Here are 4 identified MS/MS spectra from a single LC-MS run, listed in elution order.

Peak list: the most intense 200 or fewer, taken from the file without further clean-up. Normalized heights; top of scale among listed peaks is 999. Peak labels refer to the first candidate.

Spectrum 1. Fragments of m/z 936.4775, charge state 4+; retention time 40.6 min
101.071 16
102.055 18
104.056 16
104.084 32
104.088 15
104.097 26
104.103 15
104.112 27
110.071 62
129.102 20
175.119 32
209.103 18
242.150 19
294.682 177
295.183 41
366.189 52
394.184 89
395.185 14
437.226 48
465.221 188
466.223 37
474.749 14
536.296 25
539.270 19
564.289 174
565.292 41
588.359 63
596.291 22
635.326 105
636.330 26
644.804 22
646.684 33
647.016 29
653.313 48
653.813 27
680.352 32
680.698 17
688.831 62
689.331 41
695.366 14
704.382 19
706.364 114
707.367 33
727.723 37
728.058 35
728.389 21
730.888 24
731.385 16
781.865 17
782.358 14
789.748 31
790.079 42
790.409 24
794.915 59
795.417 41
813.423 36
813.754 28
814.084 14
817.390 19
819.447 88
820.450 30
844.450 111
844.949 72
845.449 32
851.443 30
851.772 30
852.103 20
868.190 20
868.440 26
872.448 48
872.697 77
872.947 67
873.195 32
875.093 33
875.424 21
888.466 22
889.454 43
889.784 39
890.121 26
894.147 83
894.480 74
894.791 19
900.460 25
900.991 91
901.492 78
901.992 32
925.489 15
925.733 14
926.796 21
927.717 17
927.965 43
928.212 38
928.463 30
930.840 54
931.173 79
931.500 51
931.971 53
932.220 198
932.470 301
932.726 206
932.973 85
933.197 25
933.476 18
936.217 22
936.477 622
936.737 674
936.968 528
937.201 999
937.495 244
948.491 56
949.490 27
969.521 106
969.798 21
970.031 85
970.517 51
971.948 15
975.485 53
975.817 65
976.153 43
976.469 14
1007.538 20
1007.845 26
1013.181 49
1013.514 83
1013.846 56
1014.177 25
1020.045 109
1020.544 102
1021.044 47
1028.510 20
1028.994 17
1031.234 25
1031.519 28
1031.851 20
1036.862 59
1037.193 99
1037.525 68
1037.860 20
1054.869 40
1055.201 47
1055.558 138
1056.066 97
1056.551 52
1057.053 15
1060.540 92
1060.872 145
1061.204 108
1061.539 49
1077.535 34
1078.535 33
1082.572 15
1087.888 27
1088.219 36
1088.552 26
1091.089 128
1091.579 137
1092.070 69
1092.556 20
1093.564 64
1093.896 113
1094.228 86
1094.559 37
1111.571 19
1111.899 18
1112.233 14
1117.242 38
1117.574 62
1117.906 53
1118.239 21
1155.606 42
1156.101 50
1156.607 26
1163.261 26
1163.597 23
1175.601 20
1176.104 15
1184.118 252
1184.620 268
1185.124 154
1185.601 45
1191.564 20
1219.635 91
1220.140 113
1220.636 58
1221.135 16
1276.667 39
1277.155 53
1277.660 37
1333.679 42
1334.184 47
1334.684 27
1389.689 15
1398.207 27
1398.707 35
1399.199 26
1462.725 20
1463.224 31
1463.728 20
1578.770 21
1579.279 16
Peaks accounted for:
175.119  y1 +R
588.359  y5
294.682  y5^2+
695.366  y13^2+
730.888  y14^2+ +A
794.915  y15^2+ +Q
844.450  y16^2+ +V
900.991  y17^2+ +L
969.521  y18^2+ +H
646.684  y18^3+
1020.045  y19^2+ +T
1055.558  y20^2+ +A
1091.089  y21^2+ +A
727.723  y21^3+
1155.606  y22^2+ +E
1184.118  y23^2+ +G
789.748  y23^3+
1219.635  y24^2+ +A
813.423  y24^3+
1276.667  y25^2+ +N
851.443  y25^3+
1333.679  y26^2+ +N
889.454  y26^3+
1398.207  y27^2+ +E
932.470  y27^3+
1462.725  y28^2+ +E
975.485  y28^3+
1013.181  y29^3+ +L
1036.862  y30^3+ +A
1060.540  y31^3+ +A
1093.564  y32^3+ +V
1117.242  y33^3+ +A
872.448  y34^4+ +H
394.184  b4
465.221  b5 +A
564.289  b6 +V
635.326  b7 +A
706.364  b8 +A
819.447  b9 +L
948.491  b10 +E
474.749  b10^2+
1077.535  b11 +E
539.270  b11^2+
1191.564  b12 +N
596.291  b12^2+
653.313  b13^2+ +N
688.831  b14^2+ +A
781.865  b16^2+ +GE
817.390  b17^2+ +A
971.948  b20^2+ +ATH
1028.510  b21^2+ +L
536.296  y10-H2O^2+
1082.572  y21-NH3^2+
1175.601  y23-NH3^2+
1389.689  y27-NH3^2+
644.804  b13-NH3^2+
101.071  a2
366.189  a4
437.226  a5
931.971  parent-H2O^4+
932.220  parent-NH3^4+
936.477  parent^4+
209.103  int(HA)
242.150  int(AVA)
102.055  imm(E)
110.071  imm(H)
295.183  y5^2+ M+1
395.185  b4 M+1
466.223  b5 M+1
565.292  b6 M+1
636.330  b7 M+1
647.016  y18^3+ M+1
653.813  b13^2+ M+1
689.331  b14^2+ M+1
707.367  b8 M+1
728.058  y21^3+ M+1
728.389  y21^3+ M+2
731.385  y14^2+ M+1
790.079  y23^3+ M+1
790.409  y23^3+ M+2
795.417  y15^2+ M+1
813.754  y24^3+ M+1
814.084  y24^3+ M+2
820.450  b9 M+1
844.949  y16^2+ M+1
845.449  y16^2+ M+2
851.772  y25^3+ M+1
852.103  y25^3+ M+2
872.697  y34^4+ M+1
872.947  y34^4+ M+2
873.195  y34^4+ M+3
889.784  y26^3+ M+1
890.121  y26^3+ M+2
901.492  y17^2+ M+1
901.992  y17^2+ M+2
949.490  b10 M+1
970.031  y18^2+ M+1
975.817  y28^3+ M+1
976.153  y28^3+ M+2
1013.514  y29^3+ M+1
1013.846  y29^3+ M+2
1014.177  y29^3+ M+3
1020.544  y19^2+ M+1
1021.044  y19^2+ M+2
1037.193  y30^3+ M+1
1037.525  y30^3+ M+2
1037.860  y30^3+ M+3
1056.066  y20^2+ M+1
1060.872  y31^3+ M+1
1061.204  y31^3+ M+2
1061.539  y31^3+ M+3
1078.535  b11 M+1
1093.896  y32^3+ M+1
1094.228  y32^3+ M+2
1094.559  y32^3+ M+3
1117.574  y33^3+ M+1
1117.906  y33^3+ M+2
1118.239  y33^3+ M+3
1156.101  y22^2+ M+1
1156.607  y22^2+ M+2
1176.104  y23-NH3^2+ M+1
1184.620  y23^2+ M+1
1185.124  y23^2+ M+2
1220.140  y24^2+ M+1
1220.636  y24^2+ M+2
1221.135  y24^2+ M+3
1334.184  y26^2+ M+1
1334.684  y26^2+ M+2
1398.707  y27^2+ M+1
1399.199  y27^2+ M+2
1463.224  y28^2+ M+1
1463.728  y28^2+ M+2
Peptide matches:
  AGQHAVAALEENNAGEAATHLVQATQALAAMDGISRR (99%)
PTMs: none
Precursor mass error: +5.4 ppm
Bonds covered: 24 of 36
Protein match: Hyalurononglucosaminidase (Amuc_0052, B2ULA9)

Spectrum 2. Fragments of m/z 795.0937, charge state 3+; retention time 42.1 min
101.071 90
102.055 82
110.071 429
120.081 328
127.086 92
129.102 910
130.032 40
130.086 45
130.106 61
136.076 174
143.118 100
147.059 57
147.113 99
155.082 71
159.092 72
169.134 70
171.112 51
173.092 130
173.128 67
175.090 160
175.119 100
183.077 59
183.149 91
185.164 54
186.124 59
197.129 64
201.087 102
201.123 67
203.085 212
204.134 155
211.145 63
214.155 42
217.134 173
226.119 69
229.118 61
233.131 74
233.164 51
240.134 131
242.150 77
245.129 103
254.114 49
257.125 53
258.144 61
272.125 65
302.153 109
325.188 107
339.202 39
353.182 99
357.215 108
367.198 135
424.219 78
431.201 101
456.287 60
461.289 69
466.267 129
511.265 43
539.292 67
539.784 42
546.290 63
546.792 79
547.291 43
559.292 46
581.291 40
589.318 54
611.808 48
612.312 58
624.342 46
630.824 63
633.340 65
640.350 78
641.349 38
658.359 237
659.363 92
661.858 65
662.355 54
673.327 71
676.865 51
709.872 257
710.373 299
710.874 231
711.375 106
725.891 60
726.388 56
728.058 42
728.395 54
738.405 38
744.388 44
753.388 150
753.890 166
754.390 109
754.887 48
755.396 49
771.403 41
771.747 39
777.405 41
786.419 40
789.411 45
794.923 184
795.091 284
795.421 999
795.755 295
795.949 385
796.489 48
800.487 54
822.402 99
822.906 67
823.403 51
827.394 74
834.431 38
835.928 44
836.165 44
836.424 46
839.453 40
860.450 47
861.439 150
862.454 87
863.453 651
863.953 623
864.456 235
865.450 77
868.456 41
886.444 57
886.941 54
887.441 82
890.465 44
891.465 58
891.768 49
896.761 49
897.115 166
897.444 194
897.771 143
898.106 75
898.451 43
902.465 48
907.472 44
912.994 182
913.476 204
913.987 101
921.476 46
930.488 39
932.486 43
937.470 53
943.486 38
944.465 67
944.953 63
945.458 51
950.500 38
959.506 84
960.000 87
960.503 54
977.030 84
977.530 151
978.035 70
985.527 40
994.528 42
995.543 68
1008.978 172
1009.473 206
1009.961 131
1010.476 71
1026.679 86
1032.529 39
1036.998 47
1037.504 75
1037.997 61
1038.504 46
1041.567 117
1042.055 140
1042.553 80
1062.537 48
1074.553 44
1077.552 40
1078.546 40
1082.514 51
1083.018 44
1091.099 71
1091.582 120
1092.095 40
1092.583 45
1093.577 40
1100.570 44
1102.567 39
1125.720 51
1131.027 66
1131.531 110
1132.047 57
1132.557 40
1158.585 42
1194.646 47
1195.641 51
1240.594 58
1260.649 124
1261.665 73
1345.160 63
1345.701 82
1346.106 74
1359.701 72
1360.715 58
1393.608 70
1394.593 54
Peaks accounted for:
147.113  y1 +K
204.134  y2 +G
367.198  y3 +Y
466.267  y4 +V
581.291  y5 +D
676.865  y12^2+
863.453  y15^2+ +PFE
912.994  y16^2+ +V
977.030  y17^2+ +K
1091.099  y19^2+ +VE
203.085  b2 +AM
302.153  b3 +V
431.201  b4 +E
559.292  b5 +K
658.359  b6 +V
1102.567  b10
959.506  b17^2+
129.102  y1-H2O
130.086  y1-NH3
186.124  y2-H2O
640.350  b6-H2O
950.500  b17-H2O^2+
175.090  a2
789.411  parent-NH3^3+
795.091  parent^3+
242.150  int(AAV)
254.114  int(EAA-H2O)
272.125  int(EAA)
339.202  int(VEK-H2O)
357.215  int(VEK)
102.055  imm(E)
120.081  imm(F)
136.076  imm(Y)
130.106  y1-H2O M+1
641.349  b6-H2O M+1
659.363  b6 M+1
863.953  y15^2+ M+1
864.456  y15^2+ M+2
960.000  b17^2+ M+1
960.503  b17^2+ M+2
977.530  y17^2+ M+1
978.035  y17^2+ M+2
Peptide matches:
  AMVEKVPFEAAVNRFIDVYGK (90%)
PTMs: none
Precursor mass error: +7.8 ppm
Bonds covered: 12 of 20
Protein match: LicD family protein (Amuc_1746, B2UMK8)

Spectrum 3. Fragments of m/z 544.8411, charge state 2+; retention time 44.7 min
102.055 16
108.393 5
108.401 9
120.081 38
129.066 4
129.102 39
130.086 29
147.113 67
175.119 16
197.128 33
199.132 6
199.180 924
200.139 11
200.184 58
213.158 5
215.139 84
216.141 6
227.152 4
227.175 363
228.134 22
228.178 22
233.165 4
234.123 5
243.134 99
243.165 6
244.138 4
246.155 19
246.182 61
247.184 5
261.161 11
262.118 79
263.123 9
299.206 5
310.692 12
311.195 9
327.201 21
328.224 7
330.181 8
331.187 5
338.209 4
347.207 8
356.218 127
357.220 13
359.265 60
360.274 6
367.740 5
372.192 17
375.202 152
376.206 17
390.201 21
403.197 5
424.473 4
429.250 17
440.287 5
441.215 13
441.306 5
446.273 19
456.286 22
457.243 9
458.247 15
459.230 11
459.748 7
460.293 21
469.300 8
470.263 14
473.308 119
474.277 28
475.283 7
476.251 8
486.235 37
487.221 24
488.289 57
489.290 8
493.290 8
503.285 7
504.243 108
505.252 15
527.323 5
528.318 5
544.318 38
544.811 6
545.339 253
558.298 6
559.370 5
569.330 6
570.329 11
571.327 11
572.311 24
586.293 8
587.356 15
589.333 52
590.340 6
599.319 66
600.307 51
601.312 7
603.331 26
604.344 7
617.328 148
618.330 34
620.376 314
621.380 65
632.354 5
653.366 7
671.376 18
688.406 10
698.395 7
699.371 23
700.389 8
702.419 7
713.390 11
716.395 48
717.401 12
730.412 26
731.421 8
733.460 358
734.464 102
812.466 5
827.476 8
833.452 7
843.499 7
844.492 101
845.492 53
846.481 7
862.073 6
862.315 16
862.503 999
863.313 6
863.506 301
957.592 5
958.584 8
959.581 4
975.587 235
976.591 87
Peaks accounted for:
147.113  y1 +K
246.182  y2 +V
359.265  y3 +L
473.308  y4 +N
620.376  y5 +F
310.692  y5^2+
733.460  y6 +I
862.503  y7 +E
975.587  y8 +L
227.175  b2 +LL
356.218  b3 +E
469.300  b4 +I
730.412  b6 +FN
843.499  b7 +L
129.102  y1-H2O
130.086  y1-NH3
456.286  y4-NH3
844.492  y7-H2O
338.209  b3-H2O
713.390  b6-NH3
199.180  a2
328.224  a3
441.306  a4
702.419  a6
200.139  int(NL-CO)
213.158  int(LV)
215.139  int(LE-CO)
228.134  int(NL)
233.165  int(IF-CO)
234.123  int(FN-CO)
243.134  int(LE)
261.161  int(IF)
262.118  int(FN)
327.201  int(NLV)
372.192  int(EIF-H2O)
375.202  int(IFN)
390.201  int(EIF)
488.289  int(IFNL)
503.285  int(LEIF)
504.243  int(EIFN)
102.055  imm(E)
120.081  imm(F)
200.184  a2 M+1
216.141  int(LE-CO) M+1
228.178  b2 M+1
244.138  int(LE) M+1
247.184  y2 M+1
263.123  int(FN) M+1
311.195  y5^2+ M+1
357.220  b3 M+1
376.206  int(IFN) M+1
489.290  int(IFNL) M+1
621.380  y5 M+1
731.421  b6 M+1
734.464  y6 M+1
845.492  y7-H2O M+1
863.506  y7 M+1
976.591  y8 M+1
Peptide matches:
  LLEIFNLVK (99%)
PTMs: none
Precursor mass error: +3.2 ppm
Bonds covered: 8 of 8
Protein match: Cell division protein FtsA (ftsA, B2ULV3)

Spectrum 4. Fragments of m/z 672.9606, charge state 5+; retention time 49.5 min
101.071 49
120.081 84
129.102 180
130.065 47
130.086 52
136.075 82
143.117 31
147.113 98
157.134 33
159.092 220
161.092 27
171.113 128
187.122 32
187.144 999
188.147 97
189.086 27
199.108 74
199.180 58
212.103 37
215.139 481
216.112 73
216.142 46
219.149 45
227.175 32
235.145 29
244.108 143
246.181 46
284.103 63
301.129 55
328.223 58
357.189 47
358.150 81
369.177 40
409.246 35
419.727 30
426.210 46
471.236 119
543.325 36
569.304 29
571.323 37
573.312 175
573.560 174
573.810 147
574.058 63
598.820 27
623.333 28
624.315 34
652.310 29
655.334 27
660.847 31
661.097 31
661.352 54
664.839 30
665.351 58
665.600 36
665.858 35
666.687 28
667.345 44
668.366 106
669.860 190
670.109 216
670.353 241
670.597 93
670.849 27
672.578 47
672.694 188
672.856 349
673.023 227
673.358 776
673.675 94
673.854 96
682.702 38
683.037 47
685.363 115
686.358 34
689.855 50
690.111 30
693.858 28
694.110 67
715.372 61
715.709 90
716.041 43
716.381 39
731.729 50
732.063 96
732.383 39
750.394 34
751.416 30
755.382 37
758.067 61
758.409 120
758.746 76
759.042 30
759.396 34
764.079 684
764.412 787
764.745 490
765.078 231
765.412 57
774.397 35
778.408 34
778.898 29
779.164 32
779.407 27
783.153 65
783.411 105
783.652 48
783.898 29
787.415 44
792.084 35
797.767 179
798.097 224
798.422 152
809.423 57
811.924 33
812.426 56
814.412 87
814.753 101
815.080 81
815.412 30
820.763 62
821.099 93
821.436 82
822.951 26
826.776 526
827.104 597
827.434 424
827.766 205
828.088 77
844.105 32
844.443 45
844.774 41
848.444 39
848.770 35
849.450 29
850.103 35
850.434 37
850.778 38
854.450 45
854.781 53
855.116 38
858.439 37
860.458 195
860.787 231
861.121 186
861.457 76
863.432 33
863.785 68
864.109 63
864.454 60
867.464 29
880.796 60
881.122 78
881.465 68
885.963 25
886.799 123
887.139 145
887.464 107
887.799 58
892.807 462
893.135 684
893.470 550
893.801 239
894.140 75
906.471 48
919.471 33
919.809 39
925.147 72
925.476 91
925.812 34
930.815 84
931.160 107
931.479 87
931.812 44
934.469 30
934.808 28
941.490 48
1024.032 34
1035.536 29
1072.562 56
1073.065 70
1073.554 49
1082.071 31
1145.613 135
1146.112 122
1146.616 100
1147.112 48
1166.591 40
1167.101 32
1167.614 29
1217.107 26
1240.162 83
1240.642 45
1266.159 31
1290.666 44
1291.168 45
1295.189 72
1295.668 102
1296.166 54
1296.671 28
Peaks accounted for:
147.113  y1 +K
246.181  y2 +V
409.246  y3 +Y
783.411  y6 +DMK
682.702  y16^3+
731.729  y17^3+ +F
1145.613  y18^2+ +P
764.079  y18^3+
797.767  y19^3+ +T
826.776  y20^3+ +S
860.458  y21^3+ +T
892.807  y22^3+ +P
930.815  y23^3+ +N
215.139  b2 +TL
328.223  b3 +L
571.323  b5 +GW
685.363  b6 +N
129.102  y1-H2O
130.086  y1-NH3
667.345  b6-H2O
187.144  a2
543.325  a5
143.117  int(LG-CO)
161.092  int(TS-CO)
171.113  int(LG)
189.086  int(TS)
199.108  int(PT)
199.180  int(LL-CO)
212.103  int(NP)
216.112  int(GW-CO)
227.175  int(LL)
244.108  int(GW)
301.129  int(WN)
357.189  int(LGW)
358.150  int(GWN)
471.236  int(LGWN)
120.081  imm(F)
136.075  imm(Y)
159.092  imm(W)
188.147  a2 M+1
216.142  b2 M+1
683.037  y16^3+ M+1
732.063  y17^3+ M+1
764.412  y18^3+ M+1
764.745  y18^3+ M+2
765.078  y18^3+ M+3
798.097  y19^3+ M+1
827.104  y20^3+ M+1
827.434  y20^3+ M+2
827.766  y20^3+ M+3
860.787  y21^3+ M+1
861.121  y21^3+ M+2
861.457  y21^3+ M+3
893.135  y22^3+ M+1
893.470  y22^3+ M+2
893.801  y22^3+ M+3
1146.112  y18^2+ M+1
1146.616  y18^2+ M+2
1147.112  y18^2+ M+3
Peptide matches:
  TLLGWNPTSTPFEELVRIMVRHDMKYVK (99%)
PTMs: none
Precursor mass error: +4.3 ppm
Bonds covered: 14 of 27
Protein match: GDP-mannose 4,6-dehydratase (gmd, B2URI9)

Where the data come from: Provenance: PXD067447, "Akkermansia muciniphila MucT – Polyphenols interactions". The biological source of the sample is Akkermansia muciniphila ATCC BAA-835. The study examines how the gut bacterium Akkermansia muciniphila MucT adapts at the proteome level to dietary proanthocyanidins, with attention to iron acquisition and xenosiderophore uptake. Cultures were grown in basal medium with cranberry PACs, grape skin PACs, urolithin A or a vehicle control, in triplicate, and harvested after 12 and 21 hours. The sample: strain: MucT (ATCC BAA-835); material: cells; medium: basal medium; treatment: vehicle control; time: 21 h. The peptides result from digestion with trypsin. The spectra come from Orbitrap Exploris 480, and fragmentation was by HCD.